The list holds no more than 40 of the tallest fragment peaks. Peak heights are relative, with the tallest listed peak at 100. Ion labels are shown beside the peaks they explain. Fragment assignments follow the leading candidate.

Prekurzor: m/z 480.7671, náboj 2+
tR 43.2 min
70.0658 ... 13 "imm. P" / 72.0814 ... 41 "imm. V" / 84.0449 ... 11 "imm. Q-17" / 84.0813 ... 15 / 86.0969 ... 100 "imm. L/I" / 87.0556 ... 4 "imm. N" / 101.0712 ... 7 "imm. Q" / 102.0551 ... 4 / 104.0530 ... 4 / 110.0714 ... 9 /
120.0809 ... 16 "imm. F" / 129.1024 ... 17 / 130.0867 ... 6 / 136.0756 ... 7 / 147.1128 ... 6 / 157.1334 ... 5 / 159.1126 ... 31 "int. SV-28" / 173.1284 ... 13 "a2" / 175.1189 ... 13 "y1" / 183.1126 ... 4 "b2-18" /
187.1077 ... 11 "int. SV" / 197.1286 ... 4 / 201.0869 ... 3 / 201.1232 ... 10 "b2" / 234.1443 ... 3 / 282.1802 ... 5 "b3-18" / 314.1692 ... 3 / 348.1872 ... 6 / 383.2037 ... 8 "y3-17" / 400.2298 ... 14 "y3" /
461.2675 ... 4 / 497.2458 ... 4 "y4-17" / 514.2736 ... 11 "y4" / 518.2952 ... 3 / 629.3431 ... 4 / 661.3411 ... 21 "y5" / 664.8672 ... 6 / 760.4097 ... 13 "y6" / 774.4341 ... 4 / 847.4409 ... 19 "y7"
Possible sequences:
  ISVFNPQR, probability 99%
Modifications: none | Elemental formula: C43H69N13O12 | Share of listed intensity explained: 77% | Protein match: NAD(P)H oxidase (H2O2-forming) (DPMN_117365, A0A9D4KQH8) | Location: 708-715

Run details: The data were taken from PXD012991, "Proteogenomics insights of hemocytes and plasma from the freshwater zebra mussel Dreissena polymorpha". The sample derives from Dreissena polymorpha. Peptides were generated by digestion with trypsin. The experiment used Q Exactive as its mass spectrometer.